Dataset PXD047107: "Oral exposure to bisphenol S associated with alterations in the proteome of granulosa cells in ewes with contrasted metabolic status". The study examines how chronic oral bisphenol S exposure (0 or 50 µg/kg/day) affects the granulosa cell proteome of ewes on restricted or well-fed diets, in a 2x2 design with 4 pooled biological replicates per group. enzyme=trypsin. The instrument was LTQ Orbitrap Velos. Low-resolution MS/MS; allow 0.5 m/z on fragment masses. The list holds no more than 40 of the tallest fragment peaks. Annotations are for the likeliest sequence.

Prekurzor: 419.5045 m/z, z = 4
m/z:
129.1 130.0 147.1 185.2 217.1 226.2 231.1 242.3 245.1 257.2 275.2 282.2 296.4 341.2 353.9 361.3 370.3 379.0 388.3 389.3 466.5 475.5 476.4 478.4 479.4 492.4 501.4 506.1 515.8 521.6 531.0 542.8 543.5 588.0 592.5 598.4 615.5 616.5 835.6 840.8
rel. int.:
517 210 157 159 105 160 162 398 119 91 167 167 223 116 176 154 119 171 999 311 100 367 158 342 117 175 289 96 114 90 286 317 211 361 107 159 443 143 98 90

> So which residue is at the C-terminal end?
Lysine (K).

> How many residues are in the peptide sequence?
The peptide is 14 residues long.

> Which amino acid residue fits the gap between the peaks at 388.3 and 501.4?
The residue matching the gap of 113.1 is leucine or isoleucine (L/I), residue mass 113.1.

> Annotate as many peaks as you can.
129.1 y1-H2O | 147.1 y1 | 242.3 b2 | 257.2 y2-H2O | 275.2 y2 | 296.4 b5++ | 353.9 b6++ | 361.3 b3-H2O | 370.3 y3-H2O | 388.3 y3 | 389.3 y3 isotope | 492.4 b4 | 501.4 y4 | 531.0 b9++ | 542.8 y9++ | 588.0 b10++ | 592.5 y10++ | 598.4 y5-NH3 | 615.5 y5 | 616.5 y5 isotope | 835.6 b7

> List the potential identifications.
LKHLVDEPQNLIKK (0.99)

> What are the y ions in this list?
y1, y2, y3, y4, y5, y9 and y10.

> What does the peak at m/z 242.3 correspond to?
The ion at m/z 242.3 is b2, corresponding to the first 2 residues (LK), charge 1+.